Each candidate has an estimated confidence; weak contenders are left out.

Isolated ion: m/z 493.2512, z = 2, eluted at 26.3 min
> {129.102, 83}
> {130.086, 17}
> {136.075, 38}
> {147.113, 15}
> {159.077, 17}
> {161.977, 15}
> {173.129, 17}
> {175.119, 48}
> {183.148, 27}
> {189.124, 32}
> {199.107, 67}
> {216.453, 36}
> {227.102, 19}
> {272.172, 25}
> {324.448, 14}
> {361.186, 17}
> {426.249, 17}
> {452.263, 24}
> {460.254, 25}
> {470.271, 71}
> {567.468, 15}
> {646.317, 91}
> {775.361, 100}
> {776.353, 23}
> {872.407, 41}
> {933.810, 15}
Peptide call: LPEGEVGER
Match confidence: 99%
Other candidates: none in contention
Elemental formula: C41H68N12O16 | Calculated monoisotopic mass: 984.4876 Da | Share of listed intensity explained: 38% | Source protein: Eukaryotic translation initiation factor eIF-5A (AFUA_1G04070, Q4WK14) | Measured neutral mass: 984.488 Da | Residues whose order the peaks leave open: G4-E5, G7-E8
Peaks accounted for:
| m/z | ion |
|---|---|
| 775.361 | y7 |
| 646.317 | y6 |
| 175.119 | y1 |
| 872.407 | y8 |
| 183.148 | a2 |
| 460.254 | y4 |
| 361.186 | y3 |

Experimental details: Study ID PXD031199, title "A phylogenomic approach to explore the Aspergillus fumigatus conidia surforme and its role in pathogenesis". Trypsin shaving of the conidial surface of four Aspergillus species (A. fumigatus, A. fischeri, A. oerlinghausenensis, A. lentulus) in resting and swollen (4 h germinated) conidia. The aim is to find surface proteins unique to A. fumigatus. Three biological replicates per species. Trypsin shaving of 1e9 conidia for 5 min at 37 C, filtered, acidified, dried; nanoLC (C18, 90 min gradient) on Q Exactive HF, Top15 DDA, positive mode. Conditions of this sample: material: conidial surface peptides (trypsin shaving); medium: potato dextrose agar. The digesting enzyme was trypsin. Instrument for these spectra: Q Exactive HF.